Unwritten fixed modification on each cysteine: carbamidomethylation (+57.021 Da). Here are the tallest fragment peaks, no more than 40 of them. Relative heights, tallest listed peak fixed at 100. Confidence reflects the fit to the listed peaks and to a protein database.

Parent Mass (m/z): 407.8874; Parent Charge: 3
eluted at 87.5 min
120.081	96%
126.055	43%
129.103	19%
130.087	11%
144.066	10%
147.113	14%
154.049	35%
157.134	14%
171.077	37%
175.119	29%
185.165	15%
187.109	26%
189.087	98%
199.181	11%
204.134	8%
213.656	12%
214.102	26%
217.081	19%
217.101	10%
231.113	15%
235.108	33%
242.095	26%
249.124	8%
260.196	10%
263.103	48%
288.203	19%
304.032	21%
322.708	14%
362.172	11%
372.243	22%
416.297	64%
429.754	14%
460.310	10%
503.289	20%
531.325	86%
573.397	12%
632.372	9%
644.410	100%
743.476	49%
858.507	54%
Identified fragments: F immonium at 120.081; y1 at 175.119; a2 at 189.087; b2 at 217.081; internal-FD-CO at 235.108; internal-FD at 263.103; y2 at 288.203; y5++ at 322.708; internal-FDV at 362.172; y6++ at 372.243; y3 at 416.297; y7++ at 429.754; y8++ at 503.289; y4 at 531.325; y5 at 644.410; y6 at 743.476; y7 at 858.507
Possible identities:
#1 SEFDVLDKIR - 99%
Modifications: none | Error: +0.2 ppm | Matched intensity: 66% | Backbone bonds with an ion: 8 of 9 | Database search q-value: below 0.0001 | Source protein: Phosphate ABC transporter substrate-binding protein (HCBAA847_0507, A0AAI8QGH7) | Position in protein: 168-177 | Stretches of unproven order: S1-E2

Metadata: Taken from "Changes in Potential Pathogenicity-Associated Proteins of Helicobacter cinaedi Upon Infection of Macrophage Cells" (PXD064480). This sample is of Helicobacter cinaedi CCUG 18818 = ATCC BAA-847 origin. Experimental condition: strain: ATCC BAA-847. The sample was digested using trypsin. The mass spectrometer was Q Exactive HF.